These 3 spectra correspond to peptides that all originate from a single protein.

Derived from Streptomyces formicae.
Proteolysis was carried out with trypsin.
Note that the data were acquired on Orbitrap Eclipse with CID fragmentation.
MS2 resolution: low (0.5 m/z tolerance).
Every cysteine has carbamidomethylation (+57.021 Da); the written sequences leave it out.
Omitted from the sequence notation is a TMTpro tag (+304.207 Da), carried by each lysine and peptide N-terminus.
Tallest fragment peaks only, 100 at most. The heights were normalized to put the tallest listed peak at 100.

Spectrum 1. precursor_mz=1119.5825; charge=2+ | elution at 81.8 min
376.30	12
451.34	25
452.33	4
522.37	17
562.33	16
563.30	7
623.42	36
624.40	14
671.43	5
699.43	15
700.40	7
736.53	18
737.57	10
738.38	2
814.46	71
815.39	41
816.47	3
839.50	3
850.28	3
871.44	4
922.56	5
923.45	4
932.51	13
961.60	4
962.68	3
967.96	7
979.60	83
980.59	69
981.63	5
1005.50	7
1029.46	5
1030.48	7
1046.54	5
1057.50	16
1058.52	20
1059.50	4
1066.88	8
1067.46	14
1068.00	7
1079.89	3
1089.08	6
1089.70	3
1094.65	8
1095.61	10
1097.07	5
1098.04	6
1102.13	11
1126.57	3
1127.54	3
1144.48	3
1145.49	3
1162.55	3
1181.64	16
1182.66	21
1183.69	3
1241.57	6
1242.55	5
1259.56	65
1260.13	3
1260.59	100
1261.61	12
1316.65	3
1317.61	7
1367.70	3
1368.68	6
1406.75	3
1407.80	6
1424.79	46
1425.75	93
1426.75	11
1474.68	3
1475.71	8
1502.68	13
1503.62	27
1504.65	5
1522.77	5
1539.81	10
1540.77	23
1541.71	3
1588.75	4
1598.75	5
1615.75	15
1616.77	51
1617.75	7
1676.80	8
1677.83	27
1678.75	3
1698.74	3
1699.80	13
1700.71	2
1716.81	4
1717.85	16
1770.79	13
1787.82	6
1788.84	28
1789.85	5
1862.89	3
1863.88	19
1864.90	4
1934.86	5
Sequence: AWHDGWSDGWITAK, confident
Assigned peaks:
ion	m/z
y1	451.34
y2	522.37
y3	623.42
y4	736.53
y5	922.56
y6	979.60
y7	1094.65
y8	1181.64
y9	1367.70
y10	1424.79
y11	1539.81
y12	1676.80
y13	1862.89
b1	376.30
b2	562.33
b3	699.43
b4	814.46
b5	871.44
b6	1057.50
b7	1144.48
b8	1259.56
b9	1316.65
b10	1502.68
b11	1615.75
b12	1716.81
b13	1787.82
y6-H2O	961.60
y10-H2O	1406.75
y10-NH3	1407.80
y11-NH3	1522.77
b7-H2O	1126.57
b8-H2O	1241.57
b12-H2O	1698.74
b12-NH3	1699.80
a3	671.43
a6	1029.46
a10	1474.68
y1 iso1	452.33
b2 iso1	563.30
y3 iso1	624.40
b3 iso1	700.40
y4 iso1	737.57
b4 iso1	815.39
y6-H2O iso1	962.68
b8-H2O iso1	1242.55
b12-NH3 iso1	1700.71

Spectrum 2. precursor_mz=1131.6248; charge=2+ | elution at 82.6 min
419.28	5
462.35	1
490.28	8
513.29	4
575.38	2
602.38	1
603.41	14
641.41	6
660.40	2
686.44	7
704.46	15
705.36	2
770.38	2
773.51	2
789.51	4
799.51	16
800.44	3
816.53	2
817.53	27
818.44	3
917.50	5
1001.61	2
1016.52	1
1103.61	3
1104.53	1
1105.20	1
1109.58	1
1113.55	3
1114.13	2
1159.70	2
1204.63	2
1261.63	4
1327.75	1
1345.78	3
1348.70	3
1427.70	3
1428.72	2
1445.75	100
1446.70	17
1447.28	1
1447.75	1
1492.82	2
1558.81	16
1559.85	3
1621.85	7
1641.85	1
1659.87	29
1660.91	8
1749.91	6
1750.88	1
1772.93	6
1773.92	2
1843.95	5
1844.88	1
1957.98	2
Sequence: NAITLPSGTSVFEQPAGLR, confident
Assigned peaks:
ion	m/z
y5	513.29
y6	641.41
y7	770.38
y8	917.50
y10	1103.61
y12	1261.63
y13	1348.70
y14	1445.75
y15	1558.81
y16	1659.87
y17	1772.93
y18	1843.95
b1	419.28
b2	490.28
b3	603.41
b4	704.46
b5	817.53
b7	1001.61
b9	1159.70
b11	1345.78
b12	1492.82
b13	1621.85
b14	1749.91
y14-H2O	1427.70
y16-H2O	1641.85
b4-H2O	686.44
b5-H2O	799.51
b11-H2O	1327.75
b17-NH3	1957.98
a3	575.38
a5	789.51
b4 iso1	705.36
b5 iso1	818.44
y10 iso1	1104.53
y14 iso1	1446.70
y15 iso1	1559.85
y16 iso1	1660.91
b14 iso1	1750.88
y17 iso1	1773.92
y18 iso1	1844.88

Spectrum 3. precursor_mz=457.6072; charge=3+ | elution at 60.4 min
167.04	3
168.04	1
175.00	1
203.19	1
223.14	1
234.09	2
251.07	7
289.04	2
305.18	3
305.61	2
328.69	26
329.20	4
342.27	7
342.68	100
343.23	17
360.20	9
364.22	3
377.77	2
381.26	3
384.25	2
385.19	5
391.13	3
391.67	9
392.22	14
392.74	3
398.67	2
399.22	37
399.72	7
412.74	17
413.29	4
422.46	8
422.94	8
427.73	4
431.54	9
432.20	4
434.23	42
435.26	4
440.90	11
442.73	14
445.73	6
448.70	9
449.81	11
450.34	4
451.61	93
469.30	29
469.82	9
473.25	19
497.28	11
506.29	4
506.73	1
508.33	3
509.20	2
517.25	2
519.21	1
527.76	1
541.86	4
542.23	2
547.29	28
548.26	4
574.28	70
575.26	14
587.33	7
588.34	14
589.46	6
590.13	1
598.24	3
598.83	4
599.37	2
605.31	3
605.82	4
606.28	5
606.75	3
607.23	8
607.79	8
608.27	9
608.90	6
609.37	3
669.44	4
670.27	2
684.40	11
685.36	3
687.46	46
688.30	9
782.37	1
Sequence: EIHLTLANR, confident
Assigned peaks:
ion	m/z
y3	360.20
y4	473.25
y5	574.28
y6	687.46
y7 2+	412.74
y8 2+	469.30
b1	434.23
b2	547.29
b3	684.40
b3 2+	342.68
b4 2+	399.22
b5 2+	449.81
b6 2+	506.29
b7 2+	541.86
b8 2+	598.83
b5-H2O 2+	440.90
b6-H2O 2+	497.28
precursor-H2O 3+	451.61
b1 iso1	435.26
b2 iso1	548.26
y5 iso1	575.26
b3 iso1	685.36
y6 iso1	688.30

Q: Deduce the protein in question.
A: phospholipase C (KY5_5660, A0A291QGJ5).

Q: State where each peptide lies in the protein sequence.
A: NAITLPSGTSVFEQPAGLR (82-100), AWHDGWSDGWITAK (134-147), EIHLTLANR (627-635).

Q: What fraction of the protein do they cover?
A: They cover 6% of the protein, 42 of its 712 residues.